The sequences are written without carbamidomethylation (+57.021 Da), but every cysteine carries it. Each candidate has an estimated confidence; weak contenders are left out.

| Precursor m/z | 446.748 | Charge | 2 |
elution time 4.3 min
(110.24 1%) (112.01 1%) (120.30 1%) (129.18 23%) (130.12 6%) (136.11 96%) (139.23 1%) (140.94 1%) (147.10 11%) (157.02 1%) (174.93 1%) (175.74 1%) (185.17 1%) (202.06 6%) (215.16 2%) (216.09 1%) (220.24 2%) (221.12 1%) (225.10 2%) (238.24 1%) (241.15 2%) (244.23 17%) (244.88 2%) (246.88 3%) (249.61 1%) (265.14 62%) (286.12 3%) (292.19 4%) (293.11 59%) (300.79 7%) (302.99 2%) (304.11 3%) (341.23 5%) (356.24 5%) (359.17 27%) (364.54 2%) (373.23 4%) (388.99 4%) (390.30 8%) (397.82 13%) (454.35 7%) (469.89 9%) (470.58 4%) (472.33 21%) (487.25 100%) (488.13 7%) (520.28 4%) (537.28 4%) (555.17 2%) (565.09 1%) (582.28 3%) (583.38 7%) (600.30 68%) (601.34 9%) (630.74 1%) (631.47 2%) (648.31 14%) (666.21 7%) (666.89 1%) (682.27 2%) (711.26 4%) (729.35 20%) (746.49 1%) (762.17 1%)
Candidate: YELPSRK - 99%
Molecular formula: C40H65N11O12 | Monoisotopic mass: 891.4814 Da | Matched intensity: 59% | Precursor neutral mass: 891.481 Da
What each peak is:
147.10  y1
390.30  y3
487.25  y4
244.23  y4^2+
600.30  y5
300.79  y5^2+
293.11  b2
129.18  y1-H2O
286.12  y2-NH3
373.23  y3-NH3
582.28  y5-H2O
583.38  y5-NH3
265.14  a2
729.35  y6 or b6-NH3
488.13  y4 13C
601.34  y5 13C

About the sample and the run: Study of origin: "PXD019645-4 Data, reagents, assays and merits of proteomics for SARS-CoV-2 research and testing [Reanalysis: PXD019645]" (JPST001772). Peptides were produced with trypsin as the protease. Instrument of acquisition: Orbitrap Fusion Lumos. Expect fragment mass errors of up to 0.5 m/z.